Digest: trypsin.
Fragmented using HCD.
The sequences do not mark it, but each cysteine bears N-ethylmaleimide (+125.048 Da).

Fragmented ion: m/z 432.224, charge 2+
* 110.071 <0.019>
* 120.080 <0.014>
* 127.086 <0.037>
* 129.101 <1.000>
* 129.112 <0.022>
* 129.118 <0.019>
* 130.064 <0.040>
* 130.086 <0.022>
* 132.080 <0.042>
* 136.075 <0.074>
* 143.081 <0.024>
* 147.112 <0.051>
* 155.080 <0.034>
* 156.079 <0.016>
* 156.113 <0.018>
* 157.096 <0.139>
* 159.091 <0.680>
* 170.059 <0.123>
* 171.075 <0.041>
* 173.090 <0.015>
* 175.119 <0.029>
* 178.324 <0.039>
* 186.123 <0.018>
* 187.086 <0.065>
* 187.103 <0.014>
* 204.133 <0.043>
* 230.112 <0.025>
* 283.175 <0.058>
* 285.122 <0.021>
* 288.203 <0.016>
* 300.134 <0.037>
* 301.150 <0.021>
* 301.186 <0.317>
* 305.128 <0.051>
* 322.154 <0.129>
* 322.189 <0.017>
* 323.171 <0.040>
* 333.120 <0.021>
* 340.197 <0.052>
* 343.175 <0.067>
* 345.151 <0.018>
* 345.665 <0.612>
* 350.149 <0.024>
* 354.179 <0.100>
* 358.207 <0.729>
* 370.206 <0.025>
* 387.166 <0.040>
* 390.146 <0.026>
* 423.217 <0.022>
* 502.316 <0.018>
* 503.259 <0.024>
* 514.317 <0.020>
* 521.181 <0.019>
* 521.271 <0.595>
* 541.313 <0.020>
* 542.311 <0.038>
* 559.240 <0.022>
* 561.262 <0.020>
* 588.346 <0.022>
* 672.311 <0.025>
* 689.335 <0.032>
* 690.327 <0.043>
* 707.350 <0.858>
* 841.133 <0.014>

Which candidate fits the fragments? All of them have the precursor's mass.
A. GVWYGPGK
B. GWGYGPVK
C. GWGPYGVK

The peptide is GVWYGPGK (A). A count of matched b and y ions gives 9 for A, 1 for B and 1 for C.

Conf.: 99%
Fragment ions:
- int GP-CO, 127.086
- a_2, 129.101
- y_1-NH3, 130.086
- immonium Y, 136.075
- y_1, 147.112
- int GP, 155.080
- b_2, 157.096
- immonium W, 159.091
- y_2-H2O, 186.123
- y_2, 204.133
- y_3-H2O, 283.175
- y_3, 301.186
- int WY-CO, 322.154
- y_4-H2O, 340.197
- b_3, 343.175
- y_6-NH3 2+, 345.665
- int WY, 350.149
- y_6 2+, 354.179
- y_4, 358.207
- prec-H2O 2+, 423.217
- y_5, 521.271
- y_6-NH3, 690.327
- y_6, 707.350